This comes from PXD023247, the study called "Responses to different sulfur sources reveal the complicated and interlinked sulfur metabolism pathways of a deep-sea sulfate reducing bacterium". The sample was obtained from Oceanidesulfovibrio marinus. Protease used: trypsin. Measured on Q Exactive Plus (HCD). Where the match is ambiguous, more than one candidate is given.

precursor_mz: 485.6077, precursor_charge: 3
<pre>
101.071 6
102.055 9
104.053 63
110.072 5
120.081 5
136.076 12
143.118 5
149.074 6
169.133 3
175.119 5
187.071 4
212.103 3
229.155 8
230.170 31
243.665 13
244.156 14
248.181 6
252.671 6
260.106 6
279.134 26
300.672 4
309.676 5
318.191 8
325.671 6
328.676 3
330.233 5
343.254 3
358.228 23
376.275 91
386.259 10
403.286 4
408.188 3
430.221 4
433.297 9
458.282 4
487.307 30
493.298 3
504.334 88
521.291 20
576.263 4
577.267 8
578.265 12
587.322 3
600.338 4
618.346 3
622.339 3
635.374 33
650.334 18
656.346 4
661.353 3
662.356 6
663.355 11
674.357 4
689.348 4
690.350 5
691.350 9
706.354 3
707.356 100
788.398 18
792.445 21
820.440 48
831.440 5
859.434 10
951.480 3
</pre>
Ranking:
  (tmt)-QYEGLMQK(tmt) - 0.99
Elemental formula: C59[13C]8H109N13[15N]2O18S
Precursor mass error: +0.5 ppm
Explained intensity: 73%
Bond coverage: 7 of 7
Species: Oceanidesulfovibrio marinus
Measured neutral mass: 1453.801 Da
Ions assigned: 376.275 (y(1)), 504.334 (y(2)), 252.671 (y(2)^2), 635.374 (y(3)), 318.191 (y(3)^2), 358.228 (b(1)), 521.291 (b(2)), 650.334 (b(3)), 707.356 (b(4)), 820.440 (b(5)), 951.480 (b(6)), 487.307 (y(2)-NH3), 244.156 (y(2)-NH3^2), 618.346 (y(3)-NH3), 309.676 (y(3)-NH3^2), 689.348 (b(4)-H2O), 330.233 (a(1)), 493.298 (a(2)), 622.339 (a(3)), 792.445 (a(5)), 187.071 (internal EG), 260.106 (internal MQ), 101.071 (immonium Q), 102.055 (immonium E), 104.053 (immonium M), 136.076 (immonium Y), 230.170 (intact tag)